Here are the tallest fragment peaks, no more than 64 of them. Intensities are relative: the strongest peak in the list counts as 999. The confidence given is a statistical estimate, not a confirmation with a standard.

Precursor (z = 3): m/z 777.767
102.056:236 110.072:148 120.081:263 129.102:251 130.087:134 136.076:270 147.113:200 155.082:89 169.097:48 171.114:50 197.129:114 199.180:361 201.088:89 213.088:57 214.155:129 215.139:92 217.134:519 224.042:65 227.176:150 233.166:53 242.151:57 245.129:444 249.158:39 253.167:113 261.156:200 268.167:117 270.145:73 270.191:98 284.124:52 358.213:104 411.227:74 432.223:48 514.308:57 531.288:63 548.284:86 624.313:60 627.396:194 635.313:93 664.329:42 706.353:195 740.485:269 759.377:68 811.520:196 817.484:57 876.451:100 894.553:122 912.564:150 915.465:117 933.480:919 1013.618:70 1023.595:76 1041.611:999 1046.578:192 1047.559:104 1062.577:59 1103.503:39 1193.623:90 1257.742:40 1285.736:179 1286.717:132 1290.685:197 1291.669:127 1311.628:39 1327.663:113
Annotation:
147.113 → y1
411.227 → y3
548.284 → y4
635.313 → y5
706.353 → y6
876.451 → y8
933.480 → y9
1046.578 → y10
1193.623 → y11
1290.685 → y12
270.191 → b2
514.308 → b4
627.396 → b5
740.485 → b6
811.520 → b7
912.564 → b8
1041.611 → b9
1285.736 → b11
129.102 → y1-18
130.087 → y1-17
759.377 → y7-18
915.465 → y9-18
253.167 → b2-17
894.553 → b8-18
1023.595 → b9-18
1013.618 → a9
1257.742 → a11
171.114 → int(LG)
199.180 → int(II-28)
217.134 → int(PF-28)
227.176 → int(II)
242.151 → int(VAA)
245.129 → int(PF)
358.213 → int(PFI)
102.056 → immonium E
110.072 → immonium H
120.081 → immonium F
136.076 → immonium Y
Putative peptide: IRPFIIATEPFLGVAASHTYK
Conf.: 99%
Elemental formula: C111H171N27O28 | Monoisotopic mass: 2330.2787 Da | Share of listed intensity explained: 79% | Protein match: Branched-chain-amino-acid aminotransferase 2 (ilvK, P39576) | Species: Bacillus subtilis | Measured neutral mass: 2330.279 Da | Termini: one end was not made by the enzyme

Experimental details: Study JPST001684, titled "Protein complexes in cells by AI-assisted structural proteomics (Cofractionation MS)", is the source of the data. organism=Bacillus subtilis subsp. subtilis str. 168. Recorded for this sample: strain: 168. Proteins were subjected to digestion with trypsin. Run on Q Exactive.